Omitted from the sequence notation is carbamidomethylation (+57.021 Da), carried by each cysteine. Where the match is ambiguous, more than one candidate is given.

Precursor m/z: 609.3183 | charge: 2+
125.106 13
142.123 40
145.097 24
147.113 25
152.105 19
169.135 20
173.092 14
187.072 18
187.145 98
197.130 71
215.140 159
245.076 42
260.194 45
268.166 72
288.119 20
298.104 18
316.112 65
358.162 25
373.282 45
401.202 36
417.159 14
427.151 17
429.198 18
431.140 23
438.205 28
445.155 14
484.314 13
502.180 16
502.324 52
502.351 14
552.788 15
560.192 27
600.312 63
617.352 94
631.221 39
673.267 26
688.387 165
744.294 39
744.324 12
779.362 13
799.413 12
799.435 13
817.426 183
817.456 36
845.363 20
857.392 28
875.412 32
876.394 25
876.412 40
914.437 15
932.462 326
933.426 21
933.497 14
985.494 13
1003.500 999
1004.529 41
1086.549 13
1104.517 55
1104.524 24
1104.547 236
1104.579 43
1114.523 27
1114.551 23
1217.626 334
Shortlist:
1. LTADEADELLK - 99%
Mods: none
Calculated monoisotopic mass: 1216.6187 Da
Precursor error: +2.7 ppm
Share of listed intensity explained: 79%
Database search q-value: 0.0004
From protein: EF-hand domain-containing protein (A0A0K0E289)
Observed mass: 1216.622 Da
Residues the ladder does not order: none
Peak identities:
147.113 → y1 +K
260.194 → y2 +L
373.282 → y3 +L
502.324 → y4 +E
617.352 → y5 +D
688.387 → y6 +A
817.426 → y7 +E
932.462 → y8 +D
1003.500 → y9 +A
1104.547 → y10 +T
215.140 → b2 +LT
401.202 → b4 +AD
845.363 → b8
484.314 → y4-H2O
799.413 → y7-H2O
914.437 → y8-H2O
985.494 → y9-H2O
1086.549 → y10-H2O
197.130 → b2-H2O
268.166 → b3-H2O
187.145 → a2
600.312 → precursor-H2O++
1217.626 → precursor
145.097 → internal-TA-CO
173.092 → internal-TA
187.072 → internal-AD
245.076 → internal-DE
288.119 → internal-TAD
358.162 → internal-DEL
429.198 → internal-ADEL
431.140 → internal-DEAD
445.155 → internal-EADE

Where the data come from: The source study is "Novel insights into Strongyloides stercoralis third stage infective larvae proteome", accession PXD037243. The sample analysed here came from Strongyloides stercoralis. 10,000 iL3 lysed in RapiGest/TEAB with sonication; reduced (TCEP), alkylated (iodoacetamide), trypsin-digested, C18 cleanup. Micro-LC (Halo C18) and nano-LC (PepMap C18) with TripleTOF 5600+ DDA; searched with ProteinPilot/Mascot against S. stercoralis UniProt. Sample conditions: material: infective third-stage larvae (iL3); time: 3 days agar plate culture; extract: RapiGest SF in TEAB lysate, tryptic digest. The proteins were cleaved with trypsin. Instrument = TripleTOF 5600.